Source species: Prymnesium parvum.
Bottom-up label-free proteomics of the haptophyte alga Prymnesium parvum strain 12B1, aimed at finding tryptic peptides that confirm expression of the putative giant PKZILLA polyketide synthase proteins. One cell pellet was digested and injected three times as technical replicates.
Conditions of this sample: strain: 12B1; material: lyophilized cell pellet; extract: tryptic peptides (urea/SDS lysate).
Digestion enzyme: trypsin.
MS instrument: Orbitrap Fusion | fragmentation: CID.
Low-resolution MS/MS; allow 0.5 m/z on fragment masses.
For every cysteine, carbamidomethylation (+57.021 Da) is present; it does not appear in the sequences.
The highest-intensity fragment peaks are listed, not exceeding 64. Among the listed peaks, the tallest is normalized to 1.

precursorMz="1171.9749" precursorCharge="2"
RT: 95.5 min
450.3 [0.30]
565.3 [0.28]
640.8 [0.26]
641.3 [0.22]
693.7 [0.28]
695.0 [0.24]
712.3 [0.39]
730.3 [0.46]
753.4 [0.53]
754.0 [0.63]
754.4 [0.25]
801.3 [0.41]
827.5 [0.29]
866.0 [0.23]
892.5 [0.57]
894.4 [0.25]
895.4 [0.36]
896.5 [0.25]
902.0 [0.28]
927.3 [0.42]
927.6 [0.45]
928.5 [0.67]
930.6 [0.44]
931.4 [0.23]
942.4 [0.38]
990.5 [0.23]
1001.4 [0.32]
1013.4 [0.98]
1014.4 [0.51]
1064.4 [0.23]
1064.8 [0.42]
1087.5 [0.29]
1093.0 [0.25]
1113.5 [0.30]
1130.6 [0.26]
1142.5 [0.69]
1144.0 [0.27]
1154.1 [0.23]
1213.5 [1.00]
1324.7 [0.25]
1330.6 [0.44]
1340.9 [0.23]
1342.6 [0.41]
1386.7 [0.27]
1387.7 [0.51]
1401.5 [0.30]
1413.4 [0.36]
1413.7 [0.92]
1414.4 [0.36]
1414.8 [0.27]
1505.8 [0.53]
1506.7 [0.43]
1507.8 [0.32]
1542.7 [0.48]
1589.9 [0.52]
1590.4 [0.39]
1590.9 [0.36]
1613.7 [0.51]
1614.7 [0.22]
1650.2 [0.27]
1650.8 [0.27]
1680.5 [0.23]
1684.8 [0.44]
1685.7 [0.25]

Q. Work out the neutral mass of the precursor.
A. It comes to 2341.935 Da, via (m/z − 1.00728) × 2.

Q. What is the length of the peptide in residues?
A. It has 24 residues.

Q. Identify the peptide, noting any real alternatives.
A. GGEGDGGEAAEAEAEADDFDFGVK (99%)

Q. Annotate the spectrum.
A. 450.3 = y4, 565.3 = y5, 641.3 = b8-H2O, 712.3 = b9-H2O or y6, 730.3 = b9, 801.3 = b10, 827.5 = y7, 942.4 = y8, 1001.4 = b12, 1013.4 = y9, 1014.4 = y9 isotope, 1130.6 = b13, 1142.5 = y10, 1213.5 = y11, 1330.6 = b15, 1342.6 = y12, 1401.5 = b16, 1413.7 = y13, 1542.7 = y14, 1613.7 = y15, 1614.7 = y15 isotope, 1684.8 = y16, 1685.7 = y16 isotope

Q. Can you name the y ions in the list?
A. y4, y5, y7, y8, y9, y10, y11, y12, y13, y14, y15 and y16.

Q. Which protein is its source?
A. Eukaryotic translation initiation factor 5B (AB1Y20_020931, A0AB34JIY8), residues 47 to 70.

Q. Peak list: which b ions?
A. b9, b10, b12, b13, b15 and b16.

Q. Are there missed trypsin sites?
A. None present.